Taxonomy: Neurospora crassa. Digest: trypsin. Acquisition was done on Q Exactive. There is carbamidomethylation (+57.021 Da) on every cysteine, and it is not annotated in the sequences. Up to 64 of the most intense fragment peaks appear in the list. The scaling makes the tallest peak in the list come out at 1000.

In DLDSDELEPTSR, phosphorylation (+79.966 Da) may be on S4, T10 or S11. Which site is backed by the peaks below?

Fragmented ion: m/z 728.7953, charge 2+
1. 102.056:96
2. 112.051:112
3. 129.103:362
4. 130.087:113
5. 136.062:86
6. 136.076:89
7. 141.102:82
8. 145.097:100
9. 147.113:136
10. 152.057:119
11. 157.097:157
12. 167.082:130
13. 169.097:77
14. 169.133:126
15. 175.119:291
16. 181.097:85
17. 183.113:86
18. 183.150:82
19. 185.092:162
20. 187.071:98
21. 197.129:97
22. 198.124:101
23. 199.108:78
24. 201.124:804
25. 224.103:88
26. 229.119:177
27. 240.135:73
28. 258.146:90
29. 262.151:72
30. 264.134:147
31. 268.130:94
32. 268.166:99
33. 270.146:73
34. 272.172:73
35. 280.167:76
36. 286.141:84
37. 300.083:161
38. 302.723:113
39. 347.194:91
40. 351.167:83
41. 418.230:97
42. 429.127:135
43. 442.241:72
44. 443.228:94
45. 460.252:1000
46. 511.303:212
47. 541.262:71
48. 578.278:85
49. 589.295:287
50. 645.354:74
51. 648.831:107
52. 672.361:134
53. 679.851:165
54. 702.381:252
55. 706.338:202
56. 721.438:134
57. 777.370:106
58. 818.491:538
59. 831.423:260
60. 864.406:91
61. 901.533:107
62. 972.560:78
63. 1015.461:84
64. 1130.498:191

It sits on S4: DLDS[+79.9663]DELEPTSR. y4 at 460.252, y5 at 589.295 and y7 at 831.423 can be explained by S4 but not by T10. y4 at 460.252, y5 at 589.295 and y7 at 831.423 can be matched with the modification on S4, but not with it on S11.

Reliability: confident, 99%
Identified fragments:
460.25 y4
201.12 a2
175.12 y1
589.30 y5
831.42 y7
702.38 y6
1130.50 y10-98
229.12 b2
102.06 imm. E
443.23 y4-17
268.13 PTS-18 internal
286.14 PTS internal
442.24 y4-18
262.15 y2